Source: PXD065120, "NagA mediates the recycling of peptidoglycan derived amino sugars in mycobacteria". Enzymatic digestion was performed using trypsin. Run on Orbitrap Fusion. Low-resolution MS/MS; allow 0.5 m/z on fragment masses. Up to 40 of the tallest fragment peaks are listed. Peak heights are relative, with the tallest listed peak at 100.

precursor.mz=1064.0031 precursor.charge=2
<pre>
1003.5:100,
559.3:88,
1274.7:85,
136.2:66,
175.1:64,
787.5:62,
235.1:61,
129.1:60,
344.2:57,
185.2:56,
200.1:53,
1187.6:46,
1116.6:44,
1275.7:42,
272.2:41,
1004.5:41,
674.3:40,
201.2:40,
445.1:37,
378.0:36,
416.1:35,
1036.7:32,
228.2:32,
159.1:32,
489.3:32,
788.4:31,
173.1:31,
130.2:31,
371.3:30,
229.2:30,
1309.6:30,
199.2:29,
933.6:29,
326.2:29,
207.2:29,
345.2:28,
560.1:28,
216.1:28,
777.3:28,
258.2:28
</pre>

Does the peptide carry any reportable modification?
Nope.

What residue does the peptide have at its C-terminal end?
R, that is, arginine.

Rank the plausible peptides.
YALDDFQSAITDLDNGNVR - 0.99

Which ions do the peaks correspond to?
| m/z | ion |
|---|---|
| 1003.5 | y(9)+ |
| 559.3 | y(5)+ |
| 1274.7 | y(12)+ |
| 175.1 | y(1)+ |
| 787.5 | y(7)+ |
| 235.1 | b(2)+ |
| 1187.6 | y(11)+ |
| 1116.6 | y(10)+ |
| 1275.7 | y(12)+ isotope |
| 1004.5 | y(9)+ isotope |
| 674.3 | y(6)+ |
| 788.4 | y(7)+ isotope |
| 207.2 | a(2)+ |
| 560.1 | y(5)+ isotope |

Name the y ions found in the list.
y1, y5, y6, y7, y9, y10, y11 and y12.